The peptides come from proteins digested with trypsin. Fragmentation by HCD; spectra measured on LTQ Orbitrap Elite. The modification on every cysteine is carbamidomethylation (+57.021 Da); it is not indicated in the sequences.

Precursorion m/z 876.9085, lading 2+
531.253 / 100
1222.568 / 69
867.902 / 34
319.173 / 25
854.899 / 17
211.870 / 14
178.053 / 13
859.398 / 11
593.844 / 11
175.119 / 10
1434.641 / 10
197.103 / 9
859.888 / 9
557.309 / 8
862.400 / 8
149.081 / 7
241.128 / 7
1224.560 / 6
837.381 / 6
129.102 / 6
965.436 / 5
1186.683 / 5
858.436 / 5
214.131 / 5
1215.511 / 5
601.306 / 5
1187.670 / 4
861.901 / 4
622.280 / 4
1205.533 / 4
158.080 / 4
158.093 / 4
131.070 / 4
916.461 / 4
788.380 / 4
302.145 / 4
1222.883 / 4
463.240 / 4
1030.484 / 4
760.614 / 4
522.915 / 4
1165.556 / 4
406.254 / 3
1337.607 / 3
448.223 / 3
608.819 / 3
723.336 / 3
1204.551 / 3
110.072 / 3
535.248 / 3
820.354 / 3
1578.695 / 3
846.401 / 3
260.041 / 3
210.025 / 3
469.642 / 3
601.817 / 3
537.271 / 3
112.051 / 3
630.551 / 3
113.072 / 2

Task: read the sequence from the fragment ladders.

Precursor neutral mass is 1751.802 Da (m/z 876.9085, charge state 2+).

In the y series, reading runs from the C-terminus and begins at water plus a proton (19.018):
y1 175.119: +156.101 = R
y3 319.173: +144.054 = a mass that would fit G + S
y4 448.223: +129.050 = E
y5 535.248: +87.025 = S
y6 622.280: +87.032 = S
y7 723.336: +101.056 = T
y8 837.381: +114.045 = N
y9 965.436: +128.055 = Q
y11 1165.556: +200.120 = a mass that would fit L/I + S, or T + V
y12 1222.568: +57.012 = G
y13 1337.607: +115.039 = D
Interval from the last y ion to the full peptide (MH+): 415.20 = an unassigned stretch

Beginning at a proton (1.007), read the b ions from the N-terminus:
b2 214.131: +213.124 = a mass that would fit G + R, or N + V
b ion 531.253: +317.122 = a mass that would fit M + W
b ion 788.380: +257.127 = a mass that would fit A + W, or E + K
b ion 1030.484: +242.104 = a mass that would fit N + Q
b ion 1434.641: +404.157 = an unassigned stretch
b ion 1578.695: +144.054 = a mass that would fit G + S
MH+ minus water minus the last b ion: 156.10 = R

Given the precursor mass, the b ion at 214.131 and the y ion at 1337.607 break bonds that are 202.08 apart: a mass that would fit A + M, or T + T

What the steps support is {213.124}{202.08}DG{200.120}QNTSSE{144.054}R; they leave the rest open.

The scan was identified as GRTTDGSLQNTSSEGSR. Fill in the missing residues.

213.124: GR, 213.123 by calculation
202.08: TT, 202.095 by calculation
200.120: SL, 200.116 by calculation
144.054: GS, 144.053 by calculation
The whole peptide comes to 1751.803 Da, against 1751.802 measured.

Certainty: firm
Assigned peaks: 175.119 = y(1), 319.173 = y(3), 448.223 = y(4), 535.248 = y(5), 622.280 = y(6), 723.336 = y(7), 837.381 = y(8), 965.436 = y(9), 1165.556 = y(11), 1222.568 = y(12), 1337.607 = y(13), 214.131 = b(2), 531.253 = b(5), 788.380 = b(8), 916.461 = b(9), 1030.484 = b(10), 1434.641 = b(14), 1578.695 = b(16), 158.093 = y(1)-NH3, 302.145 = y(3)-NH3, 820.354 = y(8)-NH3, 1204.551 = y(12)-H2O, 1205.533 = y(12)-NH3, 197.103 = b(2)-NH3, 867.902 = precursor-H2O++